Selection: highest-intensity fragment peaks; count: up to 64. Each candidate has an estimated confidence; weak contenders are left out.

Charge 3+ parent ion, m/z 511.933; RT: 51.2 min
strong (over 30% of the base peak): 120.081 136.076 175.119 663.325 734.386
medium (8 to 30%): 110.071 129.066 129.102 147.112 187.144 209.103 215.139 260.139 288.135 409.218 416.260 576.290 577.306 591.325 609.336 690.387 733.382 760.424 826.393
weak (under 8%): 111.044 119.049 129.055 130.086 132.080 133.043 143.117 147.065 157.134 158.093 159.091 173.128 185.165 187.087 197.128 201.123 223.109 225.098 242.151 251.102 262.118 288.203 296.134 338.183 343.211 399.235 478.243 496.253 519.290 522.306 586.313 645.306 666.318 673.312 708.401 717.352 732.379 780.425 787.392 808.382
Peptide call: ISHALSVYSC[Carbamidomethyl]QLR - 0.99
Molecular formula: C66H108N20O20S; Monoisotopic mass: 1532.7769 Da; Explained intensity: 53%; Bond coverage: 11 of 12; Species: Solanum lycopersicum; Order not shown by the fragments: I1-S2
Peaks accounted for:
  136.076 immonium Y
  663.325 y5
  175.119 y1
  826.393 y6
  409.218 b4
  576.290 y4
  591.325 b6-H2O
  110.071 immonium H
  609.336 b6
  416.260 y3
  690.387 b7-H2O
  209.103 internal-HA
  173.128 a2
  808.382 y6-H2O
  288.203 y2
  522.306 b5
  296.134 internal-SHA
  338.183 b3
  133.043 immonium C(cam)
  223.109 internal-YS-CO
  225.098 internal-SH
  708.401 b7
  399.235 y3-NH3
  251.102 internal-YS
  645.306 y5-H2O
  201.123 b2
  242.151 internal-QL
  158.093 y1-NH3

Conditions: Species of origin: Solanum lycopersicum. The sample: strain: Micro-Tom; material: stamens from 10 mm floral buds. Proteins were proteolysed with trypsin. Acquired on Q Exactive.